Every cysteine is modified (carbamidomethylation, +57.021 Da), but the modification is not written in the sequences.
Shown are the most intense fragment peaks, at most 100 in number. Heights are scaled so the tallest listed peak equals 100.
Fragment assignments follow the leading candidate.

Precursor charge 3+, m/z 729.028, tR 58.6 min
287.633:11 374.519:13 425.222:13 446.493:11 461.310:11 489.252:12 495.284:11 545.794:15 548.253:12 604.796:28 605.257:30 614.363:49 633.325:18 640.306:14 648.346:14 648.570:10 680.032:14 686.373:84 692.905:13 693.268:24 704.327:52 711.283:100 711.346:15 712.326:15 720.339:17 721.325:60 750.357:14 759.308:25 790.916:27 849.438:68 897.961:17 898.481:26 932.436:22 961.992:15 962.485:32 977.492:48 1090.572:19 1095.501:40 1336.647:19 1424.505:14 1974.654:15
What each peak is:
| m/z | ion |
|---|---|
| 686.373 | y6 |
| 849.438 | y7 |
| 704.327 | b6 |
| 977.492 | y8 |
| 1095.501 | b9 |
| 605.257 | b5 |
| 790.916 | y13²⁺ |
| 932.436 | b8 |
| 1090.572 | y9 |
| 1336.647 | b11 |
| 897.961 | y15²⁺ |
| 961.992 | y16²⁺ |
| 545.794 | y9²⁺ |
| 425.222 | y7²⁺ |
| 489.252 | y8²⁺ |
Call: DFQDVVDLYIQYPDIVDK
Conf.: 99%
PTMs: none | Molecular formula: C101H149N21O33 | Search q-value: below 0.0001 | Order taken from the database: D1-F2, D4-V5, D7-L8, P13-K18

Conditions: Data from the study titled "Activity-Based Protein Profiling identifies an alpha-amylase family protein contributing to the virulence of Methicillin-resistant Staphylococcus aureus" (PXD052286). Species of origin: Staphylococcus aureus. Sample details: strain: USA300 JE2; material: cells; medium: tryptic soy agar with 100 mM MgCl2; time: 24 h growth; extract: streptavidin enrichment of probe-labelled proteins. Proteins were subjected to digestion with trypsin. The instrument in this experiment was LTQ Orbitrap; ions were fragmented by CID.